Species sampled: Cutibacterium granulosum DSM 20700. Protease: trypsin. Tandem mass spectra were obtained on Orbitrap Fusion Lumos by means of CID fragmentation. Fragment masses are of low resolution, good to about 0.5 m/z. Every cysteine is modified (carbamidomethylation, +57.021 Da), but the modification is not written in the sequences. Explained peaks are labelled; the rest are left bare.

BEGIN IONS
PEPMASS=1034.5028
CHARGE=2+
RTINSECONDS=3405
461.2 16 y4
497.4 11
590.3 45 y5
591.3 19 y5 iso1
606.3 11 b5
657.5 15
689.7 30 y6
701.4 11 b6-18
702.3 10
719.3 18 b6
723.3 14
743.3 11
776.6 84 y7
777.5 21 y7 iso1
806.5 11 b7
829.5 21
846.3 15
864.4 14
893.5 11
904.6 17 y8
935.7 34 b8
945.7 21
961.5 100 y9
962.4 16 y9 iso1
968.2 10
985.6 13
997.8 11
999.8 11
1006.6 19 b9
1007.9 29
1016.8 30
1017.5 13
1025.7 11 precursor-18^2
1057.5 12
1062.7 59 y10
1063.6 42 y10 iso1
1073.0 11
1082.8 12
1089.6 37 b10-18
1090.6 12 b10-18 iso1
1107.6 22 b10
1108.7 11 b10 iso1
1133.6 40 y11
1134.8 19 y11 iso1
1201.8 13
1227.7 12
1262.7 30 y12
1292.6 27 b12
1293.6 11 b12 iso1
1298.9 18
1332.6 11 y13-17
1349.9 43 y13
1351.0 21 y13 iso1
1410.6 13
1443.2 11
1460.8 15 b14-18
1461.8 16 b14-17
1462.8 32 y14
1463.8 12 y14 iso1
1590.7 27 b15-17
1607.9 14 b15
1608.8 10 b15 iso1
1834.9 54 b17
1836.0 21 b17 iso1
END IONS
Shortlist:
1. LMETMLSEATGQSVEQVSK [0.99]
Mass error: +2.2 ppm
Explained intensity: 74%
Bonds covered: 12 of 18
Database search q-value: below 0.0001
From protein: ATP-dependent Clp protease proteolytic subunit (clpP, U1F3J3)
Position in protein: 186-204
Residues the ladder does not order: L1-M5, Q16-V17, S18-K19